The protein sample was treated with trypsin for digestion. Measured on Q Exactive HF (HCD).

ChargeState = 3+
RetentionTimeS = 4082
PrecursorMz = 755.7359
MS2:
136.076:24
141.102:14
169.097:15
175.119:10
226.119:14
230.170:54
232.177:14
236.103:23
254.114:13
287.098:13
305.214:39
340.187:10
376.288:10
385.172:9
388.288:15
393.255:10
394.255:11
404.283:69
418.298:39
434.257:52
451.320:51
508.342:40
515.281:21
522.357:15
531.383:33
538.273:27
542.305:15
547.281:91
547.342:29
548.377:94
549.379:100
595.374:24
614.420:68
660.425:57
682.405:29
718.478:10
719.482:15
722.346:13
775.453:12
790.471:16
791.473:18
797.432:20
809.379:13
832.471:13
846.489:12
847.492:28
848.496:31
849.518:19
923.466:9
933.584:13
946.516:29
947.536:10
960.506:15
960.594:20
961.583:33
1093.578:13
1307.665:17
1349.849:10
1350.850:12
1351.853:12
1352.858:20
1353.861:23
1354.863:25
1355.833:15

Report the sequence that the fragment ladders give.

From precursor m/z 755.7359 and charge 3+, the neutral mass comes to 2264.186 Da.

The y ions, taken from the C-terminus, build up from water plus a proton (19.018):
y1 451.320: +432.302 = K(+304.21)
y2 508.342: +57.022 = G
y3 595.374: +87.032 = S
y4 682.405: +87.031 = S
y5 797.432: +115.027 = D
What remains between the final y ion and the whole peptide (MH+)? 1467.76 = a gap that this step does not resolve

b series, N-terminal residue first, counted from a proton (1.007):
b1 418.298: +417.291 = L/I with the terminal +304.21
b2 531.383: +113.085 = L/I
b3 660.425: +129.042 = E
b4 775.453: +115.028 = tentatively D
b5 832.471: +57.018 = G
b6 946.516: +114.045 = N

Across the two ladders, b 946.516 to the complement of y 797.432: 522.25 = a gap that this step does not resolve

Together the steps give [+304.2071]-LLE{115.028}GN{522.25}DSSGK[+304.2071], with each open stretch written as its mass. L is written for L/I.

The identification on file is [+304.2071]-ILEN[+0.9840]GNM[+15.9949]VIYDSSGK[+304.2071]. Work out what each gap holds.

115.028: N[+0.9840], 115.027 by calculation
522.25: M[+15.9949]VIY, 522.251 by calculation
Its calculated mass is 2264.186 Da, and the precursor gives 2264.186.

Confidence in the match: confident, 99%
Annotated peaks:
136.076: imm Y
287.098: N[+0.9840]GN internal
305.214: cleaved tag
418.298: b1
451.320: y1
508.342: y2
531.383: b2
595.374: y3
660.425: b3
682.405: y4
775.453: b4
797.432: y5
832.471: b5
946.516: b6